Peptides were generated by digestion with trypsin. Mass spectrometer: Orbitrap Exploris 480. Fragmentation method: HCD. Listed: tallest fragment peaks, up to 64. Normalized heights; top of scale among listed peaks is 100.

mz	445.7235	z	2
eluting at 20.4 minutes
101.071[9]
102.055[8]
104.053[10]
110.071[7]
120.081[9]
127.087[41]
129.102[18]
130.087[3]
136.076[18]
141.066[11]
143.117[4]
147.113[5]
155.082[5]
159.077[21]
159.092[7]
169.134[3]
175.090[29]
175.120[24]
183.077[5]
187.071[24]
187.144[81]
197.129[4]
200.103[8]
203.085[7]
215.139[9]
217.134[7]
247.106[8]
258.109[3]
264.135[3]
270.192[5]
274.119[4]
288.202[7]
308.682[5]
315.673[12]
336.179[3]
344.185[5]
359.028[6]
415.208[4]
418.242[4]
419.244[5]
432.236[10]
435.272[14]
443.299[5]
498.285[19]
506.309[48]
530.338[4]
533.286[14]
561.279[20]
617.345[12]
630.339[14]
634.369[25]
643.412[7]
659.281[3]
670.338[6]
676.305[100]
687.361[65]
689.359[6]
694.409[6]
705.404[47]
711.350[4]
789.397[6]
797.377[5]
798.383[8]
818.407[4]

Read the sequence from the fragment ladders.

The uncharged mass of the precursor at m/z 445.7235 (2+) is 889.432 Da.

The y-ion series, read from the C-terminus, with a start of 19.018 (water plus a proton):
y1 175.120: +156.102 = R
y3 432.236: +257.116 = a gap that could be A + W, or E + Q
y4 561.279: +129.043 = E
y5 676.305: +115.026 = D
y6 789.397: +113.092 = L/I
Going from the last y ion to the whole peptide (MH+): 101.04 = T

These singly charged ions give only part of the sequence: TLDE(257.116 Da)R. Read L as L or I.

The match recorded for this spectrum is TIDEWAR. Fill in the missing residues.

The gap of 257.116 is WA, calculated 257.116.
The peptide's calculated mass is 889.429 Da.

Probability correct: 99%
Explained peaks: 676.305 is y5; 187.144 is a2; 175.120 is y1; 561.279 is y4; 432.236 is y3; 215.139 is b2; 102.055 is imm E; 159.092 is imm W; 789.397 is y6; 197.129 is b2-H2O; 415.208 is y3-NH3; 659.281 is y5-NH3
Further peaks fit a co-eluting peptide: AMGPNMLR (2+, m/z 445.22): 203.085 is b2; 288.202 is y2; 419.244 is y3; 533.286 is y4; 630.339 is y5; 687.361 is y6; 818.407 is y7